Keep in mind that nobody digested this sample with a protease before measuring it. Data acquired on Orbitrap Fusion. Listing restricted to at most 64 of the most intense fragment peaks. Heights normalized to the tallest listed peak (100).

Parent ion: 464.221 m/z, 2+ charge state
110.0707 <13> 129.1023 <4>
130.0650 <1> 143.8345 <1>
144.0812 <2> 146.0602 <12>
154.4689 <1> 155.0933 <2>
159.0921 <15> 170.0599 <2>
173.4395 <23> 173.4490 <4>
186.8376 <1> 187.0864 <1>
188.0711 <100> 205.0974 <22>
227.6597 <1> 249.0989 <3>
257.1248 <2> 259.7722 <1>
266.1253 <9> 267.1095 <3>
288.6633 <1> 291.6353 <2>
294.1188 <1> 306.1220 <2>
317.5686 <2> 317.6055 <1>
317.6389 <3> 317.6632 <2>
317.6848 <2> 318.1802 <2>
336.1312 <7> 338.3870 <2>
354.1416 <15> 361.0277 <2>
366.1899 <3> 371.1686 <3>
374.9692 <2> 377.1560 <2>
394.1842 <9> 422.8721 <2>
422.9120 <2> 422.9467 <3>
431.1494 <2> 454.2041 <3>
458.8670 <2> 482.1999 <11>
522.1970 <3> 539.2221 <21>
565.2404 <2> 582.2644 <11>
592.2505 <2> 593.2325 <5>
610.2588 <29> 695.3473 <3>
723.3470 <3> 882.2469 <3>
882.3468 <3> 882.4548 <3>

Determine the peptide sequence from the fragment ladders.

Neutral precursor mass: 926.427 Da, from m/z 464.221 at charge 2+.

b ladder (N-terminus first), start = proton (1.007):
b? 354.1416: +353.1343 = an unresolved gap
b? 482.1999: +128.0583 = Q
b? 539.2221: +57.0222 = G
b? 610.2588: +71.0367 = A
b? 723.3470: +113.0882 = L/I
MH+ - H2O - last b ion: 186.08 = W

The steps fix {353.1343}QGALW, where a mass stands for residues that they leave open. Any L could be I.

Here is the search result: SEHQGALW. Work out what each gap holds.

353.1343 Da is SEH, whose residues add up to 353.134.
The peptide's calculated mass is 926.425 Da.

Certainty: very high, 98%
Annotated peaks: 610.2588 is b6, 205.0974 is y1, 539.2221 is b5, 159.0921 is imm(W), 354.1416 is b3, 110.0707 is imm(H), 482.1999 is b4, 582.2644 is a6, 394.1842 is int. HQGA, 336.1312 is b3-H2O, 593.2325 is b6-NH3, 723.3470 is b7, 695.3473 is a7, 454.2041 is a4, 522.1970 is b5-NH3, 592.2505 is b6-H2O, 318.1802 is y2, 257.1248 is int. QGA, 187.0864 is y1-H2O